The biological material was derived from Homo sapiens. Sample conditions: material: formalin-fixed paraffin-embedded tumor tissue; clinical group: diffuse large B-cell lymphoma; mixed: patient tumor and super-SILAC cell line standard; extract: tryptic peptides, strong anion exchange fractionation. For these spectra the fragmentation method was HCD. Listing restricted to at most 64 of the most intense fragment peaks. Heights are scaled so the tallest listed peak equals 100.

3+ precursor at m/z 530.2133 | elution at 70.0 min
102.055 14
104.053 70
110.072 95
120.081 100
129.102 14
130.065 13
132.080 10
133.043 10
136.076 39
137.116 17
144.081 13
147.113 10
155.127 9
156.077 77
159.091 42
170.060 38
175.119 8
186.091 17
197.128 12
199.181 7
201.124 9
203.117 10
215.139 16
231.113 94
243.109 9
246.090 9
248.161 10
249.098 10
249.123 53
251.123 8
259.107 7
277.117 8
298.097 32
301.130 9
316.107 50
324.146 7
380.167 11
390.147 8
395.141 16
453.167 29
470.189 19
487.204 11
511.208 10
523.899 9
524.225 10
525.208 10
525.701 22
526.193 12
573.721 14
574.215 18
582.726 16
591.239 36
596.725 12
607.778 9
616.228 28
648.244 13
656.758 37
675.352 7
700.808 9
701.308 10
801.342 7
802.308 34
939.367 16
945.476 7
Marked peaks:
a1: 102.06
imm(M): 104.05
imm(H): 110.07
imm(F): 120.08
imm(C(cam)): 133.04
imm(Y): 136.08
y1: 156.08
imm(W): 159.09
int(NQ): 243.11
int(MN): 246.09
a2: 249.12
b2-H2O: 259.11
b2: 277.12
y2-H2O: 298.10
int(YH): 301.13
y2: 316.11
int(HW): 324.15
a3: 380.17
b3-H2O: 390.15
y3: 453.17
y6(2+): 470.19
b7(2+): 487.20
int(MNQH): 511.21
y7-NH3(2+): 525.70
y8-NH3(2+): 582.73
y8(2+): 591.24
y4: 616.23
y9-NH3(2+): 648.24
y9(2+): 656.76
y5: 802.31
y6: 939.37
Potential peptides: {"EFMNQHWYHC[Carbamidomethyl]H": "almost certain"}
Mods: carbamidomethylation on C10
Molecular formula: C71H89N21O18S2
Monoisotopic mass: 1587.6136 Da
Error: +2.8 ppm
Matched intensity: 66%
Protein: E3 ubiquitin-protein ligase UBR4 (UBR4, Q5T4S7)
Species: Homo sapiens
Residues the ladder does not order: E1-F2, N4-Q5